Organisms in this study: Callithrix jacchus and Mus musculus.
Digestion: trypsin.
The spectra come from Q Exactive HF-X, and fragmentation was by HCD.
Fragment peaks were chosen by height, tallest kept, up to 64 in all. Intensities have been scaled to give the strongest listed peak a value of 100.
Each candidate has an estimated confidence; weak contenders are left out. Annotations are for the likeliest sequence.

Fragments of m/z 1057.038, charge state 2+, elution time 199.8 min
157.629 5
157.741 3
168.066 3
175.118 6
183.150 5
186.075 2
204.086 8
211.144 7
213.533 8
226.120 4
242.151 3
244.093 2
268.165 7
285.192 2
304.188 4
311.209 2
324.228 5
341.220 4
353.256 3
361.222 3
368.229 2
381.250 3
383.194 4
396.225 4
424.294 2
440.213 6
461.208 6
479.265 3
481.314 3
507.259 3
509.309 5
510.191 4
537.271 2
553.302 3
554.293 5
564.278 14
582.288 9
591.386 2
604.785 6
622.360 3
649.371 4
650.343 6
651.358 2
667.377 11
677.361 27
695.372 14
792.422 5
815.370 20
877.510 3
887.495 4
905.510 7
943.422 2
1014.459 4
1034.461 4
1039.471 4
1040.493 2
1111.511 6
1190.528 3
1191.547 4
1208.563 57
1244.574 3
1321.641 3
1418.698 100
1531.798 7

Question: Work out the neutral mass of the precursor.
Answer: 2112.061 Da; that is (m/z − 1.00728) times 2.

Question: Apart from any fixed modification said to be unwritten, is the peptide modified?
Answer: None.

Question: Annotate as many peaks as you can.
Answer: 175.118: y1, 183.150: internal-PL-CO, 211.144: internal-PL, 226.120: internal-QP, 244.093: b3, 268.165: internal-GPL, 324.228: internal-PLL, 381.250: internal-GPLL, 461.208: y5, 554.293: a7, 564.278: b7-H2O, 582.288: b7, 604.785: y13++, 667.377: a8, 677.361: b8-H2O, 695.372: b8, 792.422: b9, 815.370: y9, 877.510: a10, 887.495: b10-H2O, 905.510: b10, 943.422: y10, 1014.459: y11, 1111.511: y12, 1191.547: y13-NH3, 1208.563: y13, 1321.641: y14, 1418.698: y15, 1531.798: y16

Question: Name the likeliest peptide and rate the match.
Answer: GEGAGPLLPLPPAQPGAEGGGDR
Match confidence: 0.99

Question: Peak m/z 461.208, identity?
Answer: Ion: y5. m/z: 461.208. Corresponds to the last 5 residues (GGGDR), charge 1+.

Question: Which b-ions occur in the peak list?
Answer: b3, b7, b8, b9 and b10.